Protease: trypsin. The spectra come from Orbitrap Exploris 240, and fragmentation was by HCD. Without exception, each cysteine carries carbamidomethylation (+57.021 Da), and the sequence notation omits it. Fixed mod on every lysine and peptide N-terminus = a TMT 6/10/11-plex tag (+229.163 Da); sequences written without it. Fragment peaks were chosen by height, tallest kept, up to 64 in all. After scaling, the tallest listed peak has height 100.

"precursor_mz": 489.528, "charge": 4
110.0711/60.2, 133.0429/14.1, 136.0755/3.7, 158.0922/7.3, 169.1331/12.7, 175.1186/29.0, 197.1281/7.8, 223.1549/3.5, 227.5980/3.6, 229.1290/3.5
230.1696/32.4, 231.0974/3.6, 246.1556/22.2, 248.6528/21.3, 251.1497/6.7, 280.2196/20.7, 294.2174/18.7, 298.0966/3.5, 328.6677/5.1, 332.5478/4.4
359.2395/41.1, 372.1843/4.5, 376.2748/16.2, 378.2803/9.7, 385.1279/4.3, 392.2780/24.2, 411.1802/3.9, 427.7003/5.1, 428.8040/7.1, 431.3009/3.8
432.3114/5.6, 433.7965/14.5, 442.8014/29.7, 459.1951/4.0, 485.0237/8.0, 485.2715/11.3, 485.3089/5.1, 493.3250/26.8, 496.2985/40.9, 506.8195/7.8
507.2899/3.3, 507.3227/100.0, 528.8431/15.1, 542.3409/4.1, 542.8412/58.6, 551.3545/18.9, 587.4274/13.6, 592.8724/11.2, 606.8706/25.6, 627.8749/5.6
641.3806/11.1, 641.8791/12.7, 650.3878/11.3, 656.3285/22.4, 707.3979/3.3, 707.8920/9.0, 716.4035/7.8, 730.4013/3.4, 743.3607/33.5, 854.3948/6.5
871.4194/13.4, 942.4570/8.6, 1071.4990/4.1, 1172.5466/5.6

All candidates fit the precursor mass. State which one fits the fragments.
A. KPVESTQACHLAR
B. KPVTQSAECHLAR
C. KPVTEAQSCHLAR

Answer: C
b and y ion matches: 13 for A, 15 for B and 22 for C.

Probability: 0.99
Annotation: 175.1186 y1; 246.1556 y2; 359.2395 y3; 496.2985 y4; 248.6528 y4^2; 656.3285 y5; 328.6677 y5^2; 743.3607 y6; 372.1843 y6^2; 871.4194 y7; 942.4570 y8; 1071.4990 y9; 1172.5466 y10; 587.4274 b1; 294.2174 b1^2; 392.2780 b3^2; 442.8014 b4^2; 507.3227 b5^2; 542.8412 b6^2; 606.8706 b7^2; 650.3878 b8^2; 730.4013 b9^2; 158.0922 y1-NH3; 229.1290 y2-NH3; 854.3948 y7-NH3; 427.7003 y7-NH3^2; 433.7965 b4-H2O^2; 641.3806 b8-H2O^2; 641.8791 b8-NH3^2; 485.0237 prec-H2O^4; 485.2715 prec-NH3^4; 169.1331 int. PV-CO; 197.1281 int. PV; 223.1549 int. HL-CO; 231.0974 int. TE; 251.1497 int. HL; 298.0966 int. CH; 385.1279 int. SCH; 411.1802 int. CHL; 110.0711 imm(H); 133.0429 imm(C(cam)); 230.1696 cleaved tag